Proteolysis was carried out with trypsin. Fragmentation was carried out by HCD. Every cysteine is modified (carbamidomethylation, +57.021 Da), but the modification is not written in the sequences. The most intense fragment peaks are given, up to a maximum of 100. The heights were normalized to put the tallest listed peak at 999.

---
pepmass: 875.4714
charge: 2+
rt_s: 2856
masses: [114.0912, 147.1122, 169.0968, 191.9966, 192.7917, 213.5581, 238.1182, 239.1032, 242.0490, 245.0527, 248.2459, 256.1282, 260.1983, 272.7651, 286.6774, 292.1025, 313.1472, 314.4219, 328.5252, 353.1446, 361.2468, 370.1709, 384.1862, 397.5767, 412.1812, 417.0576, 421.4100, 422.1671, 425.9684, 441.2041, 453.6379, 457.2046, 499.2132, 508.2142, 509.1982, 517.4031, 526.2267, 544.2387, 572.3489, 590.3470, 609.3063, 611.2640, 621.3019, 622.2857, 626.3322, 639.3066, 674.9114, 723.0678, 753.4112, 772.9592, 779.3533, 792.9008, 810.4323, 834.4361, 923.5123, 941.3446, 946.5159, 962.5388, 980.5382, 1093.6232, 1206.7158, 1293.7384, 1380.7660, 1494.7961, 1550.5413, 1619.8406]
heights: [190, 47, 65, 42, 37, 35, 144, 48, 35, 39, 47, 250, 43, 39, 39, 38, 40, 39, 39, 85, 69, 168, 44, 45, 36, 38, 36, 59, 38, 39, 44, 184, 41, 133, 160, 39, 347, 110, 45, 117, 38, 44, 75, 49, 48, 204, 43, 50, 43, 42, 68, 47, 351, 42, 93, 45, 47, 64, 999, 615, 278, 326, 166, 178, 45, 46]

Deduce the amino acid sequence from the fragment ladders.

Neutral mass 1748.928 Da (precursor m/z 875.4714, 2+).

y ions: C-terminus first, starting mass water plus a proton (19.018):
y1 147.1122: +128.0944 = K
y2 260.1983: +113.0861 = L/I
y3 361.2468: +101.0485 = T
y5 590.3470: +229.1002 = possibly Q + T (order not shown)
y6 753.4112: +163.0642 = Y
y7 810.4323: +57.0211 = G
y8 923.5123: +113.0800 = L/I
y9 980.5382: +57.0259 = G
y10 1093.6232: +113.0850 = L/I
y11 1206.7158: +113.0926 = L/I
y12 1293.7384: +87.0226 = S
y13 1380.7660: +87.0276 = S
y14 1494.7961: +114.0301 = N
Subtracting the last y ion from MH+: 255.14 = an unread stretch

We read the b series from the N-terminus, starting from a proton (1.007):
b ion 256.1282: +255.1209 = an unread stretch
b ion 370.1709: +114.0427 = N
b ion 457.2046: +87.0337 = S
b ion 544.2387: +87.0341 = S

That gives [gap 255.1209]NSSLLGLGY[gap 229.1002]TLK; these steps do not settle the rest. Mass does not tell L from I, so L stands for either.

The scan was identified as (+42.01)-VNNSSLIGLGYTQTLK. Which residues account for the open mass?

255.1209 = (+42.01)-VN (calculated 255.122)
229.1002 = TQ (calculated 229.106)
The peptide's calculated mass is 1748.931 Da.

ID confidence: 99%
Fragment annotation:
ion	m/z
y1	147.1122
y2	260.1983
y3	361.2468
y5	590.3470
y6	753.4112
y7	810.4323
y8	923.5123
y9	980.5382
y10	1093.6232
y11	1206.7158
y12	1293.7384
y13	1380.7660
y14	1494.7961
b2	256.1282
b3	370.1709
b4	457.2046
b5	544.2387
y9-18	962.5388
b2-18	238.1182
b2-17	239.1032
b3-17	353.1446
b5-18	526.2267
b6-18	639.3066
a1	114.0912